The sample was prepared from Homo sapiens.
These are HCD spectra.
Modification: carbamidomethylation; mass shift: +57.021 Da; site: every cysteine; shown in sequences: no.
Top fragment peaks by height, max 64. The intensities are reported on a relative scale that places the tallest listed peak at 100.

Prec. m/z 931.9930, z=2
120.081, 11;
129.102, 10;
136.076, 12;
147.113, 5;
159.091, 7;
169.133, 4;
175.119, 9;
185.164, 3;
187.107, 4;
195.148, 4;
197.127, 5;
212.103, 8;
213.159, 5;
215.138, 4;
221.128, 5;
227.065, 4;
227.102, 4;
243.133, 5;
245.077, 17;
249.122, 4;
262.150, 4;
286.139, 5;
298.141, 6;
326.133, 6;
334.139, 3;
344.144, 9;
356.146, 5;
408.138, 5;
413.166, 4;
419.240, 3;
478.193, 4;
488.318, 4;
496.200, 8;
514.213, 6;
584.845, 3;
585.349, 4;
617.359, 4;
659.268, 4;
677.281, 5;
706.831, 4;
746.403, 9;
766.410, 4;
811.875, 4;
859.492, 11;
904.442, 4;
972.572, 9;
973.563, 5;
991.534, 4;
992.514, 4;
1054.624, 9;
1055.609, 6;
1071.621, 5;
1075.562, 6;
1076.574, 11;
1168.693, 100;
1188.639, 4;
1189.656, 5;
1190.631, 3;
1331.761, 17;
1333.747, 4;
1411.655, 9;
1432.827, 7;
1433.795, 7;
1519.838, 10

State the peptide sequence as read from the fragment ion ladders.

A neutral mass of 1861.971 Da follows from the precursor at m/z 931.9930 with charge 2+.

y ions: C-terminus first, starting mass water plus a proton (19.018):
y1 175.119: +156.101 = R
y2 262.150: +87.031 = S
y4 488.318: +226.168 = maybe L/I + L/I
y5 617.359: +129.041 = E
y6 746.403: +129.044 = E
y7 859.492: +113.089 = L/I
y8 972.572: +113.080 = L/I
y10 1168.693: +196.121 = possibly P + V (order not shown)
y11 1331.761: +163.068 = Y
y13 1519.838: +188.077 = possibly G + M, or S + T (order not shown)
Last y ion to whole peptide (MH+): 343.14 = a stretch of undetermined residues

Here is the b series, read from the N-terminus and starting from a proton (1.007):
b2 245.077: +244.070 = possibly D + E, or M(+15.99) + P (order not shown)
b3 344.144: +99.067 = V

That gives <244.070>V<188.077>Y<196.121>LLEE<226.168>SR; these steps do not settle the rest. Read L as L or I.

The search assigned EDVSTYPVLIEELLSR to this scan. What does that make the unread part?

The gap of 244.070 is ED, calculated 244.070.
The gap of 188.077 is ST, calculated 188.080.
The gap of 196.121 is PV, calculated 196.121.
The gap of 226.168 is LL, calculated 226.168.
Peptide mass: 1861.967 Da (calculated).

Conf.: almost certain, 99%
Fragment annotation:
136.08,immonium Y
169.13,int. PV-CO
175.12,y1+
185.16,int. VL-CO
187.11,int. VS
197.13,int. PV
213.16,int. VL
215.14,int. IE-CO
227.07,b2-H2O+
243.13,int. IE
245.08,b2+
262.15,y2+
326.13,b3-H2O+
344.14,b3+
413.17,b4-H2O+
488.32,y4+
514.21,b5-H2O+
584.85,y10++
585.35,y10++ isotope
617.36,y5+
677.28,b6-H2O+
746.40,y6+
859.49,y7+
972.57,y8+
1054.62,y9-NH3+
1168.69,y10+
1331.76,y11+
1519.84,y13+